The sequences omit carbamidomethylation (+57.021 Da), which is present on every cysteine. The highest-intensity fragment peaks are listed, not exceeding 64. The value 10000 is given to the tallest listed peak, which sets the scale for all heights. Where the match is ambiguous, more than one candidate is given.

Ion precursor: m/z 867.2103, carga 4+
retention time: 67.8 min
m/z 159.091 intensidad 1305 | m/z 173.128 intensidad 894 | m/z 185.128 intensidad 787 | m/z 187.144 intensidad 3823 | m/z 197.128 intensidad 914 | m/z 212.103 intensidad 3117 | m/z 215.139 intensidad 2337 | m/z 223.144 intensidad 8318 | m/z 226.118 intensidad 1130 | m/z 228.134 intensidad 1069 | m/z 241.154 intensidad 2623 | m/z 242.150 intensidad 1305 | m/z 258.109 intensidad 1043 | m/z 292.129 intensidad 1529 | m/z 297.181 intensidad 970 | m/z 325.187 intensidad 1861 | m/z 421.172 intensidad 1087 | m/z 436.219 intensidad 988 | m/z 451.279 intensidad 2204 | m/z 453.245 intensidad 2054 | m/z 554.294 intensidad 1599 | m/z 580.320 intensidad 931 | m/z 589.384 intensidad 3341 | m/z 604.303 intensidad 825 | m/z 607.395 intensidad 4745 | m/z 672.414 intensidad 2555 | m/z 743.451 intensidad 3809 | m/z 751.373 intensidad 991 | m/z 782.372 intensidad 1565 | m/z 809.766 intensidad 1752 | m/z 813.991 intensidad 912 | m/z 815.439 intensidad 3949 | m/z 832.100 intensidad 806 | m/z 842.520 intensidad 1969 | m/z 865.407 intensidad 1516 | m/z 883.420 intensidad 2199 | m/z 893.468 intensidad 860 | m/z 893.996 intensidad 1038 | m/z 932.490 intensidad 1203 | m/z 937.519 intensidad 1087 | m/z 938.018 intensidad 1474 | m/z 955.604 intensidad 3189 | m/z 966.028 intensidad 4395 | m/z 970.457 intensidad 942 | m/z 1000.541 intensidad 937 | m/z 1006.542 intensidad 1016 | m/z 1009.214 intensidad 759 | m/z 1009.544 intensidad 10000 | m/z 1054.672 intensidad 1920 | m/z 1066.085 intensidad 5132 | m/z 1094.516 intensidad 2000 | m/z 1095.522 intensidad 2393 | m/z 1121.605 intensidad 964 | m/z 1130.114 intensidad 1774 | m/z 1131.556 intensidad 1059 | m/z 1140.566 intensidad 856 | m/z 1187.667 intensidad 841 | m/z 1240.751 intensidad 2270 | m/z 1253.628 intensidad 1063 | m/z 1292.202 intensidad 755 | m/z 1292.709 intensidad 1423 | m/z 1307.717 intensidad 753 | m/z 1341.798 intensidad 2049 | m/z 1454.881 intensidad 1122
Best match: TLYQEFTPNLQLSGSCTALTWVLVAGSRPKK
Assignment confidence: confident
PTMs: only the fixed ones | Bond coverage: 19 of 30 | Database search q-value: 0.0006 | Protein match: RE25260p (CG2396, Q8SXT6) | Position in protein: 37-67 | Organism: Drosophila melanogaster
Ions assigned: 672.41 (y_6); 743.45 (y_7 +A); 842.52 (y_8 +V); 955.60 (y_9 +L); 1054.67 (y_10 +V); 1240.75 (y_11 +W); 1341.80 (y_12 +T); 1454.88 (y_13 +L); 813.99 (y_15(2+) +TA); 894.00 (y_16(2+) +C); 937.52 (y_17(2+) +S); 966.03 (y_18(2+) +G); 1009.54 (y_19(2+) +S); 1066.09 (y_20(2+) +L); 1130.11 (y_21(2+) +Q); 1292.20 (y_24(2+) +PNL); 215.14 (b_2 +TL); 782.37 (b_6); 883.42 (b_7 +T); 1094.52 (b_9 +PN); 1000.54 (y_19-H2O(2+)); 1121.61 (y_21-NH3(2+)); 197.13 (b_2-H2O); 865.41 (b_7-H2O); 187.14 (a_2); 185.13 (internal AL); 212.10 (internal PN); 228.13 (internal NL); 242.15 (internal LQ); 258.11 (internal QE); 292.13 (internal YQ); 325.19 (internal PNL); 421.17 (internal YQE); 453.25 (internal PNLQ); 159.09 (imm. W); 938.02 (y_17(2+) 13C); 1095.52 (b_9 13C); 1292.71 (y_24(2+) 13C)

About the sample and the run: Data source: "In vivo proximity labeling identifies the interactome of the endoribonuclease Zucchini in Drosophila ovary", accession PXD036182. The sample was taken from Drosophila melanogaster. Sample conditions: material: ovary; genotype: transgenic Zucchini-TurboID; treatment: bait: Zucchini-TurboID; extract: streptavidin-enriched biotinylated peptides. Proteolysis was carried out with trypsin. For these measurements the instrument was Orbitrap Eclipse and fragmentation was done by HCD.